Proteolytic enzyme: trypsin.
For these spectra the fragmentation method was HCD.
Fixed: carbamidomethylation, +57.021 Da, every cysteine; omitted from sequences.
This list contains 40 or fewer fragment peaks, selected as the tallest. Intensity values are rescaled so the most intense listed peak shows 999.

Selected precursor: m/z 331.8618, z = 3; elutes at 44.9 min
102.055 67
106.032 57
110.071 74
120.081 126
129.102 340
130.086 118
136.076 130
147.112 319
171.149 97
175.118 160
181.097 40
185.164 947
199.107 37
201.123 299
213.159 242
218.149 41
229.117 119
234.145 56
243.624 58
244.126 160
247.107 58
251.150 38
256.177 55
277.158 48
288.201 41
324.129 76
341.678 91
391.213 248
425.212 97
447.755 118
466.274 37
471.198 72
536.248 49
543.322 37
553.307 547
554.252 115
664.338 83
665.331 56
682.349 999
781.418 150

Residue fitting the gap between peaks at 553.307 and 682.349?
They sit 129.042 apart, and that matches glutamate (E) (residue mass 129.043).

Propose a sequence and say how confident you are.
VLVESYRK
ID confidence: 0.99

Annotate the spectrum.
imm E 102.055
y1-H2O 129.102
y1-NH3 130.086
imm Y 136.076
y1 147.112
a2 185.164
int VE-CO 201.123
b2 213.159
int VE 229.117
y4++ 277.158
y5++ 341.678
y6++ 391.213
y7++ 447.755
y3 466.274
int ESYR 536.248
y4 553.307
y5-H2O 664.338
y5 682.349
y6 781.418

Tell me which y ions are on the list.
y1, y3, y4, y5, y6 and y7.

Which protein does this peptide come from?
Nucleoredoxin (NXN, Q6DKJ4), residues 214 to 221.